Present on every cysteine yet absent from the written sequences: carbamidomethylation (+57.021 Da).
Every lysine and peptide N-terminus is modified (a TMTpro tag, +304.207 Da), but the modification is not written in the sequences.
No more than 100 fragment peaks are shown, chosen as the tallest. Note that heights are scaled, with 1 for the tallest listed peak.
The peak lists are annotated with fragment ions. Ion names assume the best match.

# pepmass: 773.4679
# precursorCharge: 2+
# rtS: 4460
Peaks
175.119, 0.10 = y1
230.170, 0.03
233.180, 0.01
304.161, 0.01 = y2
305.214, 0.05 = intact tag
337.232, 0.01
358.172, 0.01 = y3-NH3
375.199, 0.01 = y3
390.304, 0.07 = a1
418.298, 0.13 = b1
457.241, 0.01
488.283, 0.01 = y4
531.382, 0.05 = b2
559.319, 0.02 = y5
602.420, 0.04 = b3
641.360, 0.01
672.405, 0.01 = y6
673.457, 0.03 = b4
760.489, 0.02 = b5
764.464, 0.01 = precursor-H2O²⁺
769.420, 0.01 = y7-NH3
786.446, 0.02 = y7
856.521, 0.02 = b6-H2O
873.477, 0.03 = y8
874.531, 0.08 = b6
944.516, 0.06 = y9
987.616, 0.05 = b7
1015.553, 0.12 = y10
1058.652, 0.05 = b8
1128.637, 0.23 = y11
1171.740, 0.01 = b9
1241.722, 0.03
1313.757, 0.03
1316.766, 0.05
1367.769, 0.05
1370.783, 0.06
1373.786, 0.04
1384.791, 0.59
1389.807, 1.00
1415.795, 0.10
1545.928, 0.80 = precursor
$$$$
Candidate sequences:
- IIAASNIALAER	99%
Molecular formula: C62[13C]7H121N17[15N]2O20
Monoisotopic mass: 1544.9211 Da
Neutral mass: 1544.921 Da
Order taken from the database: none

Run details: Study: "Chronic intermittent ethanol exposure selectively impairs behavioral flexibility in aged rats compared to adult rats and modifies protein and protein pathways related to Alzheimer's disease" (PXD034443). Sample from Rattus norvegicus. Sample conditions: material: hippocampus; time: young adult (8 weeks old at start); tmt mix: ethanol gavage and water gavage rats; fraction: 11. The digestion used trypsin. Data acquired on Q Exactive HF.